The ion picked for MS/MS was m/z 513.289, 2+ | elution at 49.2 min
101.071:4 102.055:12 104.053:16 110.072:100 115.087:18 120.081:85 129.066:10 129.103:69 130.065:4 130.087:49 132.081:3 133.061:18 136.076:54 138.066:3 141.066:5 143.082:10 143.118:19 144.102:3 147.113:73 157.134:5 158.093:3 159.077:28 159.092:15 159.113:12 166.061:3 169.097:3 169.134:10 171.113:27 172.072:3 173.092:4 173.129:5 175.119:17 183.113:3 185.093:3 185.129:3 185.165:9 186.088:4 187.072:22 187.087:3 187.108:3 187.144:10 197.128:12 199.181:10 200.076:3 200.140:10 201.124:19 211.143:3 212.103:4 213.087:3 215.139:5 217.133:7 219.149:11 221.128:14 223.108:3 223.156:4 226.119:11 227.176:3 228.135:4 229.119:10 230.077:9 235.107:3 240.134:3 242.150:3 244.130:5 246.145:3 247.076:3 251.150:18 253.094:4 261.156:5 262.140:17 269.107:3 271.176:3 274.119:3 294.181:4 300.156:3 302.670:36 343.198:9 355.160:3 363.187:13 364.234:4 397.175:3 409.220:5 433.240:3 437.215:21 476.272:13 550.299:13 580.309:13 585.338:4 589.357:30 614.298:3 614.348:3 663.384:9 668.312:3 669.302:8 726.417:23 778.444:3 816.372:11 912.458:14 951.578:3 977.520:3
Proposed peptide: DALHLLTDK (near certain)
PTMs: none
Elemental formula: C45H76N12O15
Explained intensity: 41%
Observed mass: 1024.563 Da
Stretches of unproven order: D1-A2
Annotated peaks:
110.072 → immonium H
129.103 → y1-H2O
130.087 → y1-NH3
147.113 → y1
159.077 → a2
187.072 → b2
244.130 → y2-H2O
262.140 → y2
300.156 → b3
363.187 → y3
364.234 → int. LHL
409.220 → a4
437.215 → b4
476.272 → y4
550.299 → b5
589.357 → y5
663.384 → b6
726.417 → y6

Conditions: Sample details: organism: mouse gut metagenome; material: faeces. Digestion of the proteins employed trypsin. Spectra from Q Exactive HF, fragmentation method HCD.